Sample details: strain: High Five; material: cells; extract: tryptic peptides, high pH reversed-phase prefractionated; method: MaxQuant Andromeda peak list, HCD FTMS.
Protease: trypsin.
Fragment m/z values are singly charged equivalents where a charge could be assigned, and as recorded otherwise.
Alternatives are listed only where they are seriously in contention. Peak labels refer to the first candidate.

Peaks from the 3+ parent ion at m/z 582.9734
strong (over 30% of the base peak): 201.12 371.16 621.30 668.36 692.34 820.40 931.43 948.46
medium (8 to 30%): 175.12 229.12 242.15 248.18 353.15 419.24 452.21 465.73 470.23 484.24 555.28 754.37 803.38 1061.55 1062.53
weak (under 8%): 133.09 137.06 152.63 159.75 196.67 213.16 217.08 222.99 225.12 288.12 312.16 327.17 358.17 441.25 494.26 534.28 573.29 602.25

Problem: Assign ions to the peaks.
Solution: 820.40 [y7] | 692.34 [y6] | 621.30 [y5] | 948.46 [y8] | 931.43 [y8-NH3] | 668.36 [b7-H2O] | 201.12 [a2] | 229.12 [b2] | 419.24 [y3] | 803.38 [y7-NH3] | 1061.55 [y9] | 465.73 [y8-H2O(2+)] | 555.28 [b6-H2O] | 175.12 [y1] | 242.15 [internal LQ] | 534.28 [y4] | 312.16 [b3-H2O] | 441.25 [internal LQQA] | 573.29 [b6]

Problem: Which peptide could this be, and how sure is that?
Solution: VETAATLLQQASDMLR
Match confidence: 99%

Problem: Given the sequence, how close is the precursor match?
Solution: The calculated value is m/z 582.9733, and the resulting error is +0.1 ppm.